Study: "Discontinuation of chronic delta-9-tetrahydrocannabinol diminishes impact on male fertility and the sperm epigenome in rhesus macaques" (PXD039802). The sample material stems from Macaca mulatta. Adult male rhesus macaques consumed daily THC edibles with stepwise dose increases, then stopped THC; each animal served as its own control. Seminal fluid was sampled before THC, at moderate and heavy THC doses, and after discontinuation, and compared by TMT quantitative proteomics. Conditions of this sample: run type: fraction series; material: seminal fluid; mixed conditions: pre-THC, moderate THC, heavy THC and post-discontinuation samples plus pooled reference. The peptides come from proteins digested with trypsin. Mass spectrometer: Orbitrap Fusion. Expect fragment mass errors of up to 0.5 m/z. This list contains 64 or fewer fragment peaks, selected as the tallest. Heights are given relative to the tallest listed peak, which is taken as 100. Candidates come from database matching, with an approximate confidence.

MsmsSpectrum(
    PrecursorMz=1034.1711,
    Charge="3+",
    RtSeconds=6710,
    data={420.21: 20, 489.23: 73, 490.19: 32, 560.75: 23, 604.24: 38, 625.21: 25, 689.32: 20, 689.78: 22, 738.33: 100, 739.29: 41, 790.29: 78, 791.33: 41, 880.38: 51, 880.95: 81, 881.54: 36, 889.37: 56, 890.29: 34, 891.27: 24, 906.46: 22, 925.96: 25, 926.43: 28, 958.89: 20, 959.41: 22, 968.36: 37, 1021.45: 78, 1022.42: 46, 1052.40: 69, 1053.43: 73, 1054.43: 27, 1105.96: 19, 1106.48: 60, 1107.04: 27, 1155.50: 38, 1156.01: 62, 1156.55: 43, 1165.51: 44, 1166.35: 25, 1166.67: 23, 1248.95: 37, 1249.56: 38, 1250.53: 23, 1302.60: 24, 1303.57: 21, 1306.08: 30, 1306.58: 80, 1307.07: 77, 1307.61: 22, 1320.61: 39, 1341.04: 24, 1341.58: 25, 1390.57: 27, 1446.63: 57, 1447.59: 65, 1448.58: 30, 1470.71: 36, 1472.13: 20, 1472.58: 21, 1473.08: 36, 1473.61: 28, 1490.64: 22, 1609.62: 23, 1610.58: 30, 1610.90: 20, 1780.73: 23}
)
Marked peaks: y3 (489.23), y4 (604.24), y5 (790.29), y6 (889.37), y7 (1052.40), y8 (1165.51), y9 (1302.60), y11 (1446.63), y12 (1609.62), y15^2 (926.43), y23^2 (1341.04), b1 (420.21), b4 (738.33), b6 (906.46), b7 (1021.45), b8^2 (560.75), b9 (1249.56), b10 (1320.61), b11^2 (689.32), b12 (1490.64), b16^2 (968.36), b18^2 (1106.48), b19^2 (1156.01), b20^2 (1248.95), b21^2 (1306.58), b16-18^2 (958.89), b22-17^2 or b22-18^2 (1390.57), y3 13C (490.19), b4 13C (739.29), y5 13C (791.33), y6 13C (890.29), b7 13C (1022.42), y8 13C (1166.35), b9 13C (1250.53)
Putative peptide: [+304.2071]-DGFNPADVEAGLYGSHLYVWDWQR with an M+1 precursor
Match probability: 90%
Modifications: a TMTpro tag on the N-terminus
Chemical formula: C137[13C]7H200N34[15N]2O41
Intensity explained: 58%
Order not fixed by the main ion series: G2-N4, P5-A6, G14-S15, W22-R24